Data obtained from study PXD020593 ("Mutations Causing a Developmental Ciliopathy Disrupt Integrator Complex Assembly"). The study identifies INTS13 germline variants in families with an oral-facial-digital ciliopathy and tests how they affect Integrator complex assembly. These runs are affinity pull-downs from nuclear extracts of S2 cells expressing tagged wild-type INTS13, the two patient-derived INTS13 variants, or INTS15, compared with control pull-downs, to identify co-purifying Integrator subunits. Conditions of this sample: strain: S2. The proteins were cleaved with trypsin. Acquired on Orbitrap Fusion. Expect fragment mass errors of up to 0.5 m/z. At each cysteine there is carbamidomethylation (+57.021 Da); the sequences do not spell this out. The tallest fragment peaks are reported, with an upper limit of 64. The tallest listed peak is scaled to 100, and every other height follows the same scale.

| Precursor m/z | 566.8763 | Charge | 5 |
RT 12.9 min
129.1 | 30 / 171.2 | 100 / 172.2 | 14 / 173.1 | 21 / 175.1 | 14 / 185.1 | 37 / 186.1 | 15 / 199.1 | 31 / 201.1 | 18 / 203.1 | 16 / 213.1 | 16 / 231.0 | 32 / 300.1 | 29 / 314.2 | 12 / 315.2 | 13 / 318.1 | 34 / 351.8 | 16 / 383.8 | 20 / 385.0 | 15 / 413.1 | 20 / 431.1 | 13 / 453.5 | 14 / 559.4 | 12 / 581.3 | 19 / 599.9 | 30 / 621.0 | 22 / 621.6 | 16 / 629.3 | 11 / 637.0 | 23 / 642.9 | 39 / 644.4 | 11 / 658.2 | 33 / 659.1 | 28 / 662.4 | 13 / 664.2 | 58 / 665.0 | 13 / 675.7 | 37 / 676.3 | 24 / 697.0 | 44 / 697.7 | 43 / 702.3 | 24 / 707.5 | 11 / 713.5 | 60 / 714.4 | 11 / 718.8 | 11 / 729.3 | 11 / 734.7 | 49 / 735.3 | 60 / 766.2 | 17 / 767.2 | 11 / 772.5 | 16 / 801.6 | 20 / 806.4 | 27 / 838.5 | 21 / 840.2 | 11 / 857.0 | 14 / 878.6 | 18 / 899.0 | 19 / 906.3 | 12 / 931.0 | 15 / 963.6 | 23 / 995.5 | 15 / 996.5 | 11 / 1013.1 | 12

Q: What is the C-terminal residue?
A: Arginine, R.

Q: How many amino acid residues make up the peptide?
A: Number of residues: 24.

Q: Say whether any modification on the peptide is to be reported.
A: Yes, the peptide carries oxidation on M23.

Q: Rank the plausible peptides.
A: VVDDSILVEGKHEERQDDHGHIM[Oxidation]R (0.99)

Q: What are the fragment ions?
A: a_2 171.2 | y_1 175.1 | b_2 199.1 | b_3 314.2 | y_5^2 or b_6^2 315.2 | y_6^2 383.8 | y_13^3 559.4 | y_5 or b_6 629.3 | y_16^3 664.2 | y_17^3 697.0 | y_18^3 or b_19^3 734.7 | y_6 766.2 | y_6 isotope 767.2 | y_19^3 772.5 | y_20^3 801.6 | y_13^2 838.5 | y_15^2 931.0 | y_16^2 995.5

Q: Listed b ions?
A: b2 and b3.

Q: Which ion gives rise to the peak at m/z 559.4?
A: The peak at m/z 559.4 belongs to y_13^3, i.e. the last 13 residues (HEERQDDHGHIMR), charge 3+.